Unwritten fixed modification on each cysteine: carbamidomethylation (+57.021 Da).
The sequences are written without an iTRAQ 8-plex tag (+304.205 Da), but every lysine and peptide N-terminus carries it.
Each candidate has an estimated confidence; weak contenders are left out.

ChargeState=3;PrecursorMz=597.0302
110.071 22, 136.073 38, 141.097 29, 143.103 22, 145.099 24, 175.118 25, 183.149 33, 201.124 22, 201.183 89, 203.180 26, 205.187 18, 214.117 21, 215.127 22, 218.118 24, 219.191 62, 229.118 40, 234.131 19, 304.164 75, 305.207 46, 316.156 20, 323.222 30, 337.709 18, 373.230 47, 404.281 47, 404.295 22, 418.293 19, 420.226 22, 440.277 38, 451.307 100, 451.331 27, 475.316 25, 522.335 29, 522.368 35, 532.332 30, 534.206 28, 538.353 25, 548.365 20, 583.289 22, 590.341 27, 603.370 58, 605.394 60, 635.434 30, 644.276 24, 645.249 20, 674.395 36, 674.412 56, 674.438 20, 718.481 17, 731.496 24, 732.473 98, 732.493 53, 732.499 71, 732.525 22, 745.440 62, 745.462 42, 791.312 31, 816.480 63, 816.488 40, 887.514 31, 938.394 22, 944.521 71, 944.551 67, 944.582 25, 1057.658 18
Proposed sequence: VAGAAAAAGLPLAK (0.99)
PTMs: only the fixed ones; Residues whose order the peaks leave open: none
Fragment annotation:
- int. AAA, 214.117
- cleaved tag, 305.207
- b1, 404.281
- y1, 451.307
- b2, 475.316
- y2, 522.368
- b3, 532.332
- b4, 603.370
- y3, 635.434
- b5, 674.412
- y4, 732.493
- b6, 745.440
- b7, 816.488
- b8, 887.514
- b9, 944.551
- b10, 1057.658

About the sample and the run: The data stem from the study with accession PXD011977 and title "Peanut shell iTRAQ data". The sample under study is from Arachis hypogaea. Experimental condition: run type: fraction series; material: shell; extract: high-pH reversed-phase peptide fraction; itraq channels: mixed treatment conditions. Proteolytic enzyme: trypsin. Instrument used: TripleTOF 5600.